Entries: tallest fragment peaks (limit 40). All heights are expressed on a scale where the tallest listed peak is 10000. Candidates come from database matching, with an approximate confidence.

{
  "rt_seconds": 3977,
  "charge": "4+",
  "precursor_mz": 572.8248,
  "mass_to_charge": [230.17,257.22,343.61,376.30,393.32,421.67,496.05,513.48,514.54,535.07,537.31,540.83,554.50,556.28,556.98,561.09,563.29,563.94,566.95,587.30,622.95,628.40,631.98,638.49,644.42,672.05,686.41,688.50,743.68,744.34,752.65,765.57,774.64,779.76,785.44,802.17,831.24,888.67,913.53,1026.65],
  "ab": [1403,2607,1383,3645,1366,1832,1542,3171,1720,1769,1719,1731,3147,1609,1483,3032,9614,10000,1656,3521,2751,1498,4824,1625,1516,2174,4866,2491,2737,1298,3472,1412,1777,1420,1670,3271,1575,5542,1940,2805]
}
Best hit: [TMT6plex]-DNQVVQLHPSTVLDHK[TMT6plex]
Est. probability: 99%
Modifications: a TMT 6/10/11-plex tag on the N-terminus and a TMT 6/10/11-plex tag on K16
Calculated mass: 2287.2690 Da
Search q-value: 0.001
Source protein: ATP-dependent RNA helicase DHX15 (DHX15, O43143)
Location: 715-730
Species: Homo sapiens
Observed mass: 2287.270 Da
Fragment ions: 230.17 b(2)++; 257.22 y(2)++; 376.30 y(1)+; 421.67 y(9)+++; 513.48 y(2)+; 535.07 y(12)+++; 563.29 y(8)++; 587.30 b(3)+; 628.40 y(3)+; 631.98 y(9)++; 638.49 b(15)+++; 686.41 b(4)+; 688.50 y(10)++; 743.68 y(11)-H2O++; 752.65 y(11)++; 765.57 b(12)-H2O++; 774.64 b(12)++; 785.44 b(5)+; 802.17 y(12)++; 831.24 b(13)++; 888.67 b(14)++; 913.53 b(6)+; 1026.65 b(7)+

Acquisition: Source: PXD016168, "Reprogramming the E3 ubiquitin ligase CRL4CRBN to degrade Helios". Species sampled: Homo sapiens. Experimental condition: run type: fraction series; strain: Jurkat; material: cells; health: T-cell acute lymphoblastic leukemia cell line; time: 4 hours; tmt channels: vehicle (DMSO) x3, ALV1 1 µM, ALV2 1 µM; fraction: 10. Proteins were digested with trypsin. Spectra were recorded on Orbitrap Fusion Lumos using CID fragmentation. Fragment masses are of low resolution, good to about 0.5 m/z.